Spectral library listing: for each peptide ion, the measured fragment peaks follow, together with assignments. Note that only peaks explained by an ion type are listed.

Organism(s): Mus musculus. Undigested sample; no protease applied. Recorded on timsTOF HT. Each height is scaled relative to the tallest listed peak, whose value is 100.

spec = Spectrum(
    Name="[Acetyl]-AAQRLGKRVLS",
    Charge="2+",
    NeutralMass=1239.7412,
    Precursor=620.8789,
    peak_list=[(612.365, 100, "prec-NH3++"), (611.872, 47, "prec-H2O++"), (568.356, 40, "b10++"), (659.419, 15, "y6+"), (503.298, 15, "b9-NH3++"), (772.499, 12, "y7+"), (767.448, 11, "b7+"), (469.251, 10, "b4+"), (453.765, 9, "b8-NH3++"), (559.844, 9, "b10-NH3++"), (384.227, 7, "b7++"), (639.357, 7, "b6+"), (582.335, 6, "b5+"), (502.805, 5, "b9-H2O++"), (511.810, 5, "b9++")]
)
Confidence in the match: confident, 99%

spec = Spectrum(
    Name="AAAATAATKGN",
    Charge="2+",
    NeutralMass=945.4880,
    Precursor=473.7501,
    peak_list=[(490.263, 100, "y5+"), (561.301, 78, "y6+"), (662.348, 77, "y7+"), (386.204, 20, "b5+"), (358.190, 19, "y8-H2O++"), (715.381, 17, "y8-H2O+"), (465.234, 17, "prec-NH3++"), (393.715, 12, "y9-H2O++"), (439.229, 12, "b6-H2O+"), (544.270, 12, "y6-NH3+"), (804.424, 10, "y9+"), (368.188, 8, "b5-H2O+"), (244.129, 8, "internal AAT"), (419.223, 8, "y4+"), (528.270, 7, "b7+"), (457.248, 7, "b6+"), (318.177, 6, "y3+"), (226.117, 6, "internal AAT-H2O"), (733.377, 6, "y8+")]
)
Confidence in the match: confident, 99%